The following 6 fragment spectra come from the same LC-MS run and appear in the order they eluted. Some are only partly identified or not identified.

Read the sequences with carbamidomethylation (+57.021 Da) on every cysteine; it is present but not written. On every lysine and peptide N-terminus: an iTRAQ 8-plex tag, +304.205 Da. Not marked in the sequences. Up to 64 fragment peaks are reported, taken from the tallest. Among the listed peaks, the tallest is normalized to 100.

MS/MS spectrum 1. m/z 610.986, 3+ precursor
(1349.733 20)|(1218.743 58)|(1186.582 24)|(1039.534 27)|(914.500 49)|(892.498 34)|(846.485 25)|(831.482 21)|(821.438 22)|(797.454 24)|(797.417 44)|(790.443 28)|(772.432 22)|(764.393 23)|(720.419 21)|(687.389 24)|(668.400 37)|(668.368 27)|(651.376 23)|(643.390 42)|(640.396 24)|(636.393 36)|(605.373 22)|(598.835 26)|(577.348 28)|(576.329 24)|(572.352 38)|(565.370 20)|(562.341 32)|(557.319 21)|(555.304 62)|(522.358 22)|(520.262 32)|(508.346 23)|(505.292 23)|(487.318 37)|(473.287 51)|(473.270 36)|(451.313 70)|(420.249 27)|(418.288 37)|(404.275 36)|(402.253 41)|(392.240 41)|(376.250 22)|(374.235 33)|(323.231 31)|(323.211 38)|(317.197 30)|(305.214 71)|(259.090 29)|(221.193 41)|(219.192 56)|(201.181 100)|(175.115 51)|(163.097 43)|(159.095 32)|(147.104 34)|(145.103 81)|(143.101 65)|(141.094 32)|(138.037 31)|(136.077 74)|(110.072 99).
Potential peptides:
#1 SYLENQM[Oxidation]AVALGGR picked at isotope +2, high
Order not shown by the fragments: E4-Q6, L11-R14
Fragment ions:
- y4+, 402.253
- y5+, 473.287
- y6+, 572.352
- y7+, 643.390
- b1+, 392.240
- b2+, 555.304
- b3+, 668.400
- b6+, 1039.534
- b7+, 1186.582
- a3+, 640.396
- immonium Y, 136.077
- intact tag, 305.214

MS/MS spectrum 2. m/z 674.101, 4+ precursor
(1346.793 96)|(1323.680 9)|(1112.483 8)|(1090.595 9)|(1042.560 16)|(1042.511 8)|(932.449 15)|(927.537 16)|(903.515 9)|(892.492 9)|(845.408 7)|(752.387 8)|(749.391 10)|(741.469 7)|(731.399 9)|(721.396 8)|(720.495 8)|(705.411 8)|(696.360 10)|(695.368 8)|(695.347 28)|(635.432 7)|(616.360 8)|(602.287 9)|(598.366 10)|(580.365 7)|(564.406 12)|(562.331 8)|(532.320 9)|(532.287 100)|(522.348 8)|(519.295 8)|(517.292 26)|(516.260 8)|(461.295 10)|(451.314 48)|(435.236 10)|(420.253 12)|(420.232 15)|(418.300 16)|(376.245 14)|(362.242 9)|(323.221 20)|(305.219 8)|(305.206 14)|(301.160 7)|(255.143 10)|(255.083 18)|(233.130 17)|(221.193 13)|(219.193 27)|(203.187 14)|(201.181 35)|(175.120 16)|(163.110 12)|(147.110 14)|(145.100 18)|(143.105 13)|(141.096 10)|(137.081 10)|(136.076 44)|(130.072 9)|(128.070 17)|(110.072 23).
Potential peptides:
#1 PDVDNSLARPVLGGSSEYPYPR, high
Protein's organism: Arachis hypogaea
Order not shown by the fragments: P1-D2, N5-S6, L7-L12, G13-E17, Y20-P21
Fragment ions:
- y1+, 175.120
- y3+, 435.236
- y4+, 532.287
- y5+, 695.347
- y10+, 1112.483
- b2+, 517.292
- b3+, 616.360
- b4+, 731.399
- b6+, 932.449
- y2-NH3+, 255.143
- immonium Y, 136.076
- immonium Y M+1, 137.081

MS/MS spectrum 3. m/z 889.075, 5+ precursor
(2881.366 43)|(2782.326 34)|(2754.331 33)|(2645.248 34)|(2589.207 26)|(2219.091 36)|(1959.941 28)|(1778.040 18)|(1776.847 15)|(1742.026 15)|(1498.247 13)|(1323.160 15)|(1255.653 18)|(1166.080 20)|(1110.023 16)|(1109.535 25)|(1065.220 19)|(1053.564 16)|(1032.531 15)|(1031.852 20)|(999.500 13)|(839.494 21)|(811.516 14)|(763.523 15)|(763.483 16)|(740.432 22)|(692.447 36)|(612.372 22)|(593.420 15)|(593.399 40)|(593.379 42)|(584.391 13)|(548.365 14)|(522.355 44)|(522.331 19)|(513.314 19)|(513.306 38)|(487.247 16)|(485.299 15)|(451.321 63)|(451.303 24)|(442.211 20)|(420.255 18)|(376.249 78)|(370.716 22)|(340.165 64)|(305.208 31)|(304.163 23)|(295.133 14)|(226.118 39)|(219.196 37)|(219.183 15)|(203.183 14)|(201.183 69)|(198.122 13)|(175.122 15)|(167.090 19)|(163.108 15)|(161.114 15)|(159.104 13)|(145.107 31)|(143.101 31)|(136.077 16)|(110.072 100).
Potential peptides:
#1 AHVQVVDSN[Deamidated]GNRVYDEELQEGHVLVVPQNFAVAAK, high
Order not shown by the fragments: V6-N9, G10-E17, Q19-G21, L24-V25, V26-F30
Fragment ions:
- y1+, 451.321
- y2+, 522.355
- y3+, 593.399
- y4+, 692.447
- y5+, 763.483
- b1+, 376.249
- b2+, 513.306
- b3+, 612.372
- b4+, 740.432
- b4++, 370.716
- b5+, 839.494
- b5++, 420.255
- b9+, 1255.653
- b17++, 1109.535
- b18++, 1166.080
- b21+, 2645.248
- b21++, 1323.160
- b22+, 2782.326
- b23+, 2881.366
- b25+++, 1031.852
- a3+, 584.391
- a22+, 2754.331
- int(PQ-CO), 198.122
- int(PQ), 226.118
- immonium H, 110.072
- immonium Y, 136.077

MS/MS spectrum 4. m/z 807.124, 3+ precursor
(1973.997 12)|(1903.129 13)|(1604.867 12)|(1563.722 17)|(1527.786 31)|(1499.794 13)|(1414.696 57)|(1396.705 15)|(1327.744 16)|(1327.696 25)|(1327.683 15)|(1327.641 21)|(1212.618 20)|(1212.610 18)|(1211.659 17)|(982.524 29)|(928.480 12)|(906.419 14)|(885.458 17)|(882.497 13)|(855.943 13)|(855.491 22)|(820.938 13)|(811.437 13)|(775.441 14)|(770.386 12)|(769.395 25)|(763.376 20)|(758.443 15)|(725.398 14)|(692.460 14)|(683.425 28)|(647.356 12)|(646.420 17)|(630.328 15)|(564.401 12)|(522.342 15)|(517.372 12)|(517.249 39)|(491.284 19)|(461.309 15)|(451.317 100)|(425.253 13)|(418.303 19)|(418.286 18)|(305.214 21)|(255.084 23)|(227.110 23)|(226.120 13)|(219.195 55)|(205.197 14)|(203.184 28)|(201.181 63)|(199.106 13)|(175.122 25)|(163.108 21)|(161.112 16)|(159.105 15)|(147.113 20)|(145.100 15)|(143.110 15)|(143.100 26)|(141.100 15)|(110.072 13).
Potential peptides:
#1 D[Dehydrated]DLRLPTDDSLLSQIK, low
#2 DD[Dehydrated]LRLPTDDSLLSQIK, low
The site of the modification is ambiguous.
Protein's organism: Arachis hypogaea
Fragment ions under the best match:
- y1+, 451.317
- y2+, 564.401
- y3+, 692.460
- y14+, 1903.129
- b2+, 517.249
- b3+, 630.328
- b9+, 1327.683
- b10+, 1414.696
- b11+, 1527.786
- b12++, 820.938
- b14++, 928.480
- b4-NH3+, 769.395
- b5-NH3+, 882.497
- b10-H2O+, 1396.705
- b13-NH3++, 855.943
- a11+, 1499.794

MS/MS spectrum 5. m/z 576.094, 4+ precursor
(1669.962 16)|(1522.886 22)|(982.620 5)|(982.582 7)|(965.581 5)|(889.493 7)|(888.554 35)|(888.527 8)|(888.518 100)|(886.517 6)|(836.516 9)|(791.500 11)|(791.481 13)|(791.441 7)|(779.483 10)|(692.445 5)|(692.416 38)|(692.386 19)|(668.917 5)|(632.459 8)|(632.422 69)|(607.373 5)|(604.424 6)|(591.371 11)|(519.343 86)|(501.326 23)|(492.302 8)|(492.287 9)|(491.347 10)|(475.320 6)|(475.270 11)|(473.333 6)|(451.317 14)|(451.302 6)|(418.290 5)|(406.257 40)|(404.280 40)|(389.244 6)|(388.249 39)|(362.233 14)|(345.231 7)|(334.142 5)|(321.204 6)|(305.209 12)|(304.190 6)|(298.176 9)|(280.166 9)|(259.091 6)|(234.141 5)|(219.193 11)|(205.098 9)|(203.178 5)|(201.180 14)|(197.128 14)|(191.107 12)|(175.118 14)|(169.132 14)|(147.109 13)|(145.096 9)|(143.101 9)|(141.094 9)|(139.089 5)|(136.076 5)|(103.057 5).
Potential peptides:
#1 TLLFGEKP[Oxidation]VTVFGIR, moderate
Fragment ions:
- y1+, 175.118
- y3+, 345.231
- y4+, 492.287
- y5+, 591.371
- y6+, 692.416
- y7+, 791.481
- y9++, 668.917
- y11+, 1522.886
- y12+, 1669.962
- b1+, 406.257
- b2+, 519.343
- b3+, 632.422
- b4+, 779.483
- b5+, 836.516
- y4-NH3+, 475.270
- y8-H2O+, 886.517
- b2-H2O+, 501.326
- a2+, 491.347
- a3+, 604.424
- int(FG), 205.098
- int(FGE), 334.142
- intact tag, 305.209

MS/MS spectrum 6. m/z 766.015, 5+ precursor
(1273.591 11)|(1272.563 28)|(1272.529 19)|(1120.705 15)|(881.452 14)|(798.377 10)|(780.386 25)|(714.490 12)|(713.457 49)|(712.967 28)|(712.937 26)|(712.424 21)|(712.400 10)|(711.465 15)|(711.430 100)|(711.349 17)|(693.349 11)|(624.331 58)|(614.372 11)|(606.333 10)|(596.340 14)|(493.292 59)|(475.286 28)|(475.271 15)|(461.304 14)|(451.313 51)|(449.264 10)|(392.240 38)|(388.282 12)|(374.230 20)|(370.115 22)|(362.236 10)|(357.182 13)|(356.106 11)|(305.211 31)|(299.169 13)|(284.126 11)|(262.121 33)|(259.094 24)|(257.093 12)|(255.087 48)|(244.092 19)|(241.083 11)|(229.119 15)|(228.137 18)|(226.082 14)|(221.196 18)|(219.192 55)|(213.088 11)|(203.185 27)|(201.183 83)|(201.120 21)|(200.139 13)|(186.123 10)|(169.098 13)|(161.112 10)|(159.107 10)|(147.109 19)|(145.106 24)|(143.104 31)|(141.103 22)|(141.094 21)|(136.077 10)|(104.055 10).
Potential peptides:
#1 STMSSTEEDLENIAIFNVDPALKPYK picked at isotope +1, low
#2 STMSSTEEDLEN[Deamidated]IAIFNVDPALKPYK, very low
#3 STMSSTEEDLENIAIFN[Deamidated]VDPALKPYK, very low
Either deamidation, or the instrument picked a heavier isotope.
Protein's organism: Arachis hypogaea
Fragment ions under the best match:
- y1+, 451.313
- y2+, 614.372
- y3+, 711.430
- y7++, 712.967
- b1+, 392.240
- b2+, 493.292
- b3+, 624.331
- b9+, 1272.563
- b2-H2O+, 475.286
- b3-H2O+, 606.333
- b4-H2O+, 693.349
- b5-H2O+, 780.386
- a3+, 596.340
- int(NIA), 299.169
- immonium M, 104.055
- immonium Y, 136.077
- intact tag, 305.211

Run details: Organism of origin: Arachis hypogaea. Sample conditions: run type: fraction series; material: shell; extract: high-pH reversed-phase peptide fraction; itraq channels: mixed treatment conditions. The proteins underwent trypsin digestion. Mass spectrometer used: TripleTOF 5600.